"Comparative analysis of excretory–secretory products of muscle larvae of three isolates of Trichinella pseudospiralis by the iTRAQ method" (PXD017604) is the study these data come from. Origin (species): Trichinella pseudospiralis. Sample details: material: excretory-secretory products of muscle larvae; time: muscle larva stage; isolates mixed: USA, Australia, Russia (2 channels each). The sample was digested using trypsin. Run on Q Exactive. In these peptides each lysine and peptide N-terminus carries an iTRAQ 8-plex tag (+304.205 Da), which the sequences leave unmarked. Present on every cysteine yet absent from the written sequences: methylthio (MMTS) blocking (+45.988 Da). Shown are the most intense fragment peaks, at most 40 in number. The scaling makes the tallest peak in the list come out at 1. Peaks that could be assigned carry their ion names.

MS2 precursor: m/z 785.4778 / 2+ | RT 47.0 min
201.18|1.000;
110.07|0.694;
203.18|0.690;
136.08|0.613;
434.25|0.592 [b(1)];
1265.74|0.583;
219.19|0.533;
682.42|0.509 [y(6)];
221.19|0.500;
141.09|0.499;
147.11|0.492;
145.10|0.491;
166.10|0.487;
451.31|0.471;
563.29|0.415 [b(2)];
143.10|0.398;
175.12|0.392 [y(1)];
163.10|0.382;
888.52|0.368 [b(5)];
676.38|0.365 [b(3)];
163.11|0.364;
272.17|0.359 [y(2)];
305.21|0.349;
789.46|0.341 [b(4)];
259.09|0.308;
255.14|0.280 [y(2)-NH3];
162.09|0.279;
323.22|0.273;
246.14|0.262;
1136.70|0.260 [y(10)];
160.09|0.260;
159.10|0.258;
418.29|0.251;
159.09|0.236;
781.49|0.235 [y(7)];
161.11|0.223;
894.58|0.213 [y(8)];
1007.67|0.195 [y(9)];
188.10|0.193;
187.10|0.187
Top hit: EELIVPTIVPR (99%)
Modifications: only the fixed ones | Molecular formula: C65[13C]7H124N17[15N]O20 | Precursor error: -2.2 ppm | Intensity explained: 29% | Bonds covered: 7 of 10 | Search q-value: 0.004 | Measured neutral mass: 1568.941 Da